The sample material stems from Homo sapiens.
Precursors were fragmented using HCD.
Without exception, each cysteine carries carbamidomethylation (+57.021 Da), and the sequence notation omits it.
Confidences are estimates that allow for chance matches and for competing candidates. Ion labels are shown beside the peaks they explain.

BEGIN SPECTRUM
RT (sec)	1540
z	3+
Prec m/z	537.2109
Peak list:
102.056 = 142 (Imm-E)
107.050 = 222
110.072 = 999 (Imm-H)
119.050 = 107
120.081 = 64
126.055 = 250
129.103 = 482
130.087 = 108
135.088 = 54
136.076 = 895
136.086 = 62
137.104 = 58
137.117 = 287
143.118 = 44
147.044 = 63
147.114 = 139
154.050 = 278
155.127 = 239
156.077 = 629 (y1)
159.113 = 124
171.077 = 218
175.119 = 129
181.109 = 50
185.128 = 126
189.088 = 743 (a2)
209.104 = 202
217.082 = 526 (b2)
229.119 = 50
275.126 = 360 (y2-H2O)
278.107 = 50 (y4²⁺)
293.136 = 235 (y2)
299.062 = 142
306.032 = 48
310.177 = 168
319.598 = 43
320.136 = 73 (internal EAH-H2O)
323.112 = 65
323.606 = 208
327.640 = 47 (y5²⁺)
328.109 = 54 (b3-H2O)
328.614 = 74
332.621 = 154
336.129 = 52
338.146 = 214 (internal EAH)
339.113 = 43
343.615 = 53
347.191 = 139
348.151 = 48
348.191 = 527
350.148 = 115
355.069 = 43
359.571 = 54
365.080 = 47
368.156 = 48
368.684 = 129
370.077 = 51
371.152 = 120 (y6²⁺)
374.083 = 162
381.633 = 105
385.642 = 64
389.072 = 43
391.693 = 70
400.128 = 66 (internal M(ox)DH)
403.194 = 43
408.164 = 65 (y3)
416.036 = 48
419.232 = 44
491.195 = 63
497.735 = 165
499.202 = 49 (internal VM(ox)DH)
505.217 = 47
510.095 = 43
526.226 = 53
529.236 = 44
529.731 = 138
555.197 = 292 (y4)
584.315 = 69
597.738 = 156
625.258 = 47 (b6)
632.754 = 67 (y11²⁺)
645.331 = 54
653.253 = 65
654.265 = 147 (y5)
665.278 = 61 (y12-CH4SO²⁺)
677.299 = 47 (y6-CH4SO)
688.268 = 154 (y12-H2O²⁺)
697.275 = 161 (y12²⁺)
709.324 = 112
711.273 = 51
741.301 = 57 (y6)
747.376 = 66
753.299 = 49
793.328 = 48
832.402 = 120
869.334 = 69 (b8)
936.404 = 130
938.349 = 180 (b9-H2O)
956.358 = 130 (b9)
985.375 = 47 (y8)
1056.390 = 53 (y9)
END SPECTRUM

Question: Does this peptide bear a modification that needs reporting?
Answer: Yes. Modification list: oxidation on M11.

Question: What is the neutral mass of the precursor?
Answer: Using (m/z − 1.00728) × 3, the mass is 1608.611 Da.

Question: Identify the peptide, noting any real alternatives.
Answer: SEEAHAEDSVM(ox)DHH - 99%

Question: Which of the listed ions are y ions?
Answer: y1, y2, y3, y4, y5, y6, y8, y9, y11 and y12.

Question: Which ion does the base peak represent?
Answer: The signal at m/z 110.072 is annotated Imm-H: the immonium ion of histidine.

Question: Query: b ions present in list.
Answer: b2, b6, b8 and b9.

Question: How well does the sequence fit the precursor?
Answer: The theoretical value, m/z 537.2110, yields a relative error of -0.1 ppm.